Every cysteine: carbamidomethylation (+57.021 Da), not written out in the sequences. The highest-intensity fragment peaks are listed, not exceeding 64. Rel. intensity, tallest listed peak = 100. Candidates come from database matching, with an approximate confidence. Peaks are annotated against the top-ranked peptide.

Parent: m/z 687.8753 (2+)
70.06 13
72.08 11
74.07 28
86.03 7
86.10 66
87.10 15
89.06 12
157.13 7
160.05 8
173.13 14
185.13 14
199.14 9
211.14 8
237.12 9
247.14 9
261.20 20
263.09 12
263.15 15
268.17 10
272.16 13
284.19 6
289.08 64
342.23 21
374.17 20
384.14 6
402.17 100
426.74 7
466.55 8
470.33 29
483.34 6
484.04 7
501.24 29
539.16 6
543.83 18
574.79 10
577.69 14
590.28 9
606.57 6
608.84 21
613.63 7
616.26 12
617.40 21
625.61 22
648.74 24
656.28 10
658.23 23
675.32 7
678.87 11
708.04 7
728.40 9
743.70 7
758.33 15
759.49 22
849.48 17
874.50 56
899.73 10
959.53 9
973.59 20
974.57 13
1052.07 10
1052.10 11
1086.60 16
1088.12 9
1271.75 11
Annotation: y4 = 470.33, y5 = 617.40, y7 = 759.49, y8 = 874.50, y9 = 973.59, y10 2+ = 543.83, b2 = 289.08, b3 = 402.17, b4 = 501.24, b5 = 616.26, b7 = 758.33, a3 = 374.17, precursor-H2O 2+ = 678.87, internal PL = 211.14, immonium P = 70.06, immonium V = 72.08, immonium L/I = 86.10, immonium L/I isotope = 87.10
Rank 1: (fo)-MELVDAAFPLLK
Chance of being right: 90%
Also possible: none
Molecular formula: C64H103N13O18S
Precursor error: +7.0 ppm
Explained intensity: 50%
Cleavages seen: 6 of 11
Protein match: Malate dehydrogenase (L484_021433, W9RPQ1)
Protein positions: 57-68
Precursor neutral mass: 1373.736 Da

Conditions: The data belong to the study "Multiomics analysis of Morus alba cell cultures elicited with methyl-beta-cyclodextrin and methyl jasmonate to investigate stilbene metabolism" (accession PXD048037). Species: Morus alba. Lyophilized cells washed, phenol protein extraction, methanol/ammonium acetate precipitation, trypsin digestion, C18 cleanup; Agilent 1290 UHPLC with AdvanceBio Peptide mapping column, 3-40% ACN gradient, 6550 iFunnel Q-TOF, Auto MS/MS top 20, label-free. Sample details: material: suspension culture cells; extract: total protein, phenol extraction, tryptic digest; time: 24 h. Digestion: trypsin. Which instrument and fragmentation? 6550 iFunnel Q-TOF LC/MS and CID.